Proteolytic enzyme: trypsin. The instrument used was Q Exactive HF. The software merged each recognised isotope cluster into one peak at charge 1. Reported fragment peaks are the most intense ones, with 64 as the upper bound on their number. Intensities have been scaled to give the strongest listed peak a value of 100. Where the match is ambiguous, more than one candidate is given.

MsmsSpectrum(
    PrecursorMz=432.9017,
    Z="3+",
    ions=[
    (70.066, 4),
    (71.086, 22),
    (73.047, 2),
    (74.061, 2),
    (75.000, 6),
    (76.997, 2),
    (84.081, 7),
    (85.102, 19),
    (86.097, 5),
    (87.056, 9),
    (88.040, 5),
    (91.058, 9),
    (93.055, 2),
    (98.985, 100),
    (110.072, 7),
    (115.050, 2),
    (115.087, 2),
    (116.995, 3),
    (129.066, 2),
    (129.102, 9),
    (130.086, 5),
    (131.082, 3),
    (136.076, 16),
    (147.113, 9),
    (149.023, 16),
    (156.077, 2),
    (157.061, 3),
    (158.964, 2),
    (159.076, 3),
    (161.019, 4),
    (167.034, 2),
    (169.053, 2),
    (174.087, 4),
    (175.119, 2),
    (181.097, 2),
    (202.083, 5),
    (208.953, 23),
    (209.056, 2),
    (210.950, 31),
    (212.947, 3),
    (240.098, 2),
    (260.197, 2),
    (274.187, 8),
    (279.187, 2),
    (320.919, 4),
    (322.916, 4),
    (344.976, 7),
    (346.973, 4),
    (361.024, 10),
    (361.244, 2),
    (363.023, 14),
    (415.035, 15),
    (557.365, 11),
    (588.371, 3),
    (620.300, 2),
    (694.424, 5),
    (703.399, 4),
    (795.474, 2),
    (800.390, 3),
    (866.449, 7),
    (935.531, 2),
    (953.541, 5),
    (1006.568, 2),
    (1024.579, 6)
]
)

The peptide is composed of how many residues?
The peptide has 13 residues.

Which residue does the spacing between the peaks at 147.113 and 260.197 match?
For a gap of 113.084, the match is leucine or isoleucine (L/I), with residue mass 113.084.

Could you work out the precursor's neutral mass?
(m/z − 1.00728) × 3 = 1295.683 Da.

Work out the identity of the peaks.
y1+ +K (147.11), y1++ (74.06), y2+ +L (260.20), y3+ +T (361.24), y5+ +PV (557.37), y5++ (279.19), y6+ +H (694.42), y7+ +T (795.47), y9+ +GT (953.54), y10+ +A (1024.58), b2+ +NS (202.08), y1-H2O+ (129.10), y1-NH3+ (130.09), y9-H2O+ (935.53), y10-H2O+ (1006.57), a1+ (87.06), a2+ (174.09), immonium P (70.07), immonium K-NH3 (84.08), immonium L/I (86.10), immonium H (110.07)

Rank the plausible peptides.
  NSAAGTTHPVTLK, 0.99

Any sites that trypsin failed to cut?
No missed cleavages.